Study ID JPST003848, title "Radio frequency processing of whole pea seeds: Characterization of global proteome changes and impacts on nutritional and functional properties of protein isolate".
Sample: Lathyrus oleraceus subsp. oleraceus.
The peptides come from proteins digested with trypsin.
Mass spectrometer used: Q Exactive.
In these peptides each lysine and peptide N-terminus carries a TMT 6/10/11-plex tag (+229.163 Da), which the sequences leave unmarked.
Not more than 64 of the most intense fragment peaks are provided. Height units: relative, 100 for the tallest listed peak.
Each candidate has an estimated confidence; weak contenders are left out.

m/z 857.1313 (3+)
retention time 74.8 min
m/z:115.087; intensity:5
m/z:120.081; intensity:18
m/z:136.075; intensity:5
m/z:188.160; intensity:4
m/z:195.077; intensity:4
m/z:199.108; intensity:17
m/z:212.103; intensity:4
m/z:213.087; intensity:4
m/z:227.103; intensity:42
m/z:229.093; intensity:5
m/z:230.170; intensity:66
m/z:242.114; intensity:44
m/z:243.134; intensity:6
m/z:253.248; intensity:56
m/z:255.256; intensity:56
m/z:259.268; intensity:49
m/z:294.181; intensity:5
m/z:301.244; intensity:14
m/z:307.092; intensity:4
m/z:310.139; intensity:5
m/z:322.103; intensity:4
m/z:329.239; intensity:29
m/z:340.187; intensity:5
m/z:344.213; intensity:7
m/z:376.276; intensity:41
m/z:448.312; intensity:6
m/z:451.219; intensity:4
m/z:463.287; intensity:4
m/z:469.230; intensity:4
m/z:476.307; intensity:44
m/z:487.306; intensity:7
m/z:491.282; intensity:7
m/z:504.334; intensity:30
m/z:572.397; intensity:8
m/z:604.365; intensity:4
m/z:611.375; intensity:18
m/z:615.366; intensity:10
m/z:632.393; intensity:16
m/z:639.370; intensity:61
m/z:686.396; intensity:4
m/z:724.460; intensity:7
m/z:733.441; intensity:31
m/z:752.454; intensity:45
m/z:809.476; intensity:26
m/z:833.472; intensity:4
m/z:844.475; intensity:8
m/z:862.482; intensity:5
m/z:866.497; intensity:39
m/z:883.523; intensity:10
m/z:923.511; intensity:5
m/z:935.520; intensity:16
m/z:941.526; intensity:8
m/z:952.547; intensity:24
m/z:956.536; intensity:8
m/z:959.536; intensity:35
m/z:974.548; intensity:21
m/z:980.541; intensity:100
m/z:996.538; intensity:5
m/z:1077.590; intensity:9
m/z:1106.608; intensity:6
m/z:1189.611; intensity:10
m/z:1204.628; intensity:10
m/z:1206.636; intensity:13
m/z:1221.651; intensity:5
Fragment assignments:
y1 +K	376.276
b1 +V	329.239
b2 +F	476.307
b3 +Y	639.370
b4 +L	752.454
b5 +G	809.476
b6 +G	866.497
b7 +N	980.541
b8 +P	1077.590
b9 +E	1206.636
y2-18	487.306
y3-18	615.366
b9-17	1189.611
a1	301.244
a2	448.312
a3	611.375
a4	724.460
a7	952.547
internal PE-28	199.108
internal NP	212.103
internal PE	227.103
internal GGN	229.093
internal EI	243.134
internal PEI	340.187
internal PEIE	469.230
Imm-F	120.081
Imm-Y	136.075
cleaved tag	230.170
Candidates:
* VFYLGGNPEIEFPE[Methyl]TQEK (prob. 0.80)
* none of these (prob. 0.20)